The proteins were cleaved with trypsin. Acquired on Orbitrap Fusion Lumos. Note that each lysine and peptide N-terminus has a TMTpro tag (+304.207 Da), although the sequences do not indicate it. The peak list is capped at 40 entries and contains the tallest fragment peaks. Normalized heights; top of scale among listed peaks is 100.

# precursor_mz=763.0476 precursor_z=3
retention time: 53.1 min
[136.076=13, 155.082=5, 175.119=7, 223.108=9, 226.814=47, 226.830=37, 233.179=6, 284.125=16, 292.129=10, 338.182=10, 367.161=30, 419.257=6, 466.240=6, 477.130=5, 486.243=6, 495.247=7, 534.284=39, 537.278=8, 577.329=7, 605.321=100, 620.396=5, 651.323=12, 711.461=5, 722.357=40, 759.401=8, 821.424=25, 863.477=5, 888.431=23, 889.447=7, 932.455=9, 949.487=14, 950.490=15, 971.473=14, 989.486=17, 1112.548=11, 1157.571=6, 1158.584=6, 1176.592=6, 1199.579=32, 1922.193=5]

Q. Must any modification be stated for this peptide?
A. Negative.

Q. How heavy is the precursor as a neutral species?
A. It is 2286.121 Da, since (m/z − 1.00728) × 3 gives that value.

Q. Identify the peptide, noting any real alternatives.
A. NDAPGETVSYQVANAQYR
Chance of being right: 99%

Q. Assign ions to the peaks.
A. immonium Y 136.076 | PG internal 155.082 | y1 175.119 | DAP internal 284.125 | YQ internal 292.129 | y2 338.182 | b1 419.257 | y3 466.240 | b2 534.284 | y4 537.278 | a3 577.329 | b3 605.321 | y5 651.323 | y6 722.357 | b5 759.401 | y7 821.424 | b6 888.431 | y8-NH3 932.455 | y8 949.487 | y8 13C 950.490 | b7-H2O 971.473 | b7 989.486 | y9 1112.548 | b9-H2O 1157.571 | b9-H2O 13C 1158.584 | y10 1199.579

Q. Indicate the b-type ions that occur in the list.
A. b1, b2, b3, b5, b6 and b7.